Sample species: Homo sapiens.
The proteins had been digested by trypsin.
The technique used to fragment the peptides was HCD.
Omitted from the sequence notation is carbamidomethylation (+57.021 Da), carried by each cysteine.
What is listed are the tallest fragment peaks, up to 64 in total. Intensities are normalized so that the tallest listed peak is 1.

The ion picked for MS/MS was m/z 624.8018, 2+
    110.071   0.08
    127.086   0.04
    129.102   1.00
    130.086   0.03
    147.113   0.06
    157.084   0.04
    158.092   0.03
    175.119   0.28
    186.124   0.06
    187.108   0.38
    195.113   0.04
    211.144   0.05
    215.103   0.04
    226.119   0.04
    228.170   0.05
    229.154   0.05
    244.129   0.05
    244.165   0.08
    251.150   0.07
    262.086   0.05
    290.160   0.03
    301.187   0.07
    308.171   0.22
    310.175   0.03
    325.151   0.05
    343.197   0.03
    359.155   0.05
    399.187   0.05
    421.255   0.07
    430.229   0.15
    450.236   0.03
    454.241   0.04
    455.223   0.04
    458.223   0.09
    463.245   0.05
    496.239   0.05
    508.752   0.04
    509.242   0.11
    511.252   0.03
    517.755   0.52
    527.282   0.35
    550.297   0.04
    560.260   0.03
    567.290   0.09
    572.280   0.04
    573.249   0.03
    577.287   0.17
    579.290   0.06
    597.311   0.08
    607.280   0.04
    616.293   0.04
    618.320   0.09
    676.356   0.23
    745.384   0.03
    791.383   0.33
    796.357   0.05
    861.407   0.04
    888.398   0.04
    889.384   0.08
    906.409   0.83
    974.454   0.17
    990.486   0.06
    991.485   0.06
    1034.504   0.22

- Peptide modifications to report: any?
  Yes, namely deamidation on N4.

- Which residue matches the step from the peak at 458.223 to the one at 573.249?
  The gap amounts to 115.026; the matching residue is aspartate (D) at residue mass 115.027.

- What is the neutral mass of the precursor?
  Applying (m/z − 1.00728) × 2 yields 1247.589 Da.

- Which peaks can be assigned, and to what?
  158.092: y1-NH3, 175.119: y1, 187.108: a2, 215.103: b2, 228.170: internal VK, 244.129: internal KN(+0.98), 343.197: b3, 359.155: internal KN(+0.98)D, 430.229: a4, 458.223: b4, 463.245: y3, 508.752: y8-H2O^2, 509.242: y8-NH3^2, 517.755: y8^2, 560.260: y4-NH3, 567.290: y9^2, 573.249: b5, 577.287: y4, 616.293: precursor-NH3^2, 676.356: y5, 791.383: y6, 888.398: y7-H2O, 889.384: y7-NH3, 906.409: y7, 1034.504: y8

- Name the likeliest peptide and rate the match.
  * DVKN(+0.98)DVNCKR (confidence 99%)

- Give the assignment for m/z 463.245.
  m/z 463.245, ion y3, the last 3 residues (CKR), charge 1+.

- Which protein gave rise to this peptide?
  Myosin light chain kinase, smooth muscle (MYLK, Q15746), residues 1070 to 1079.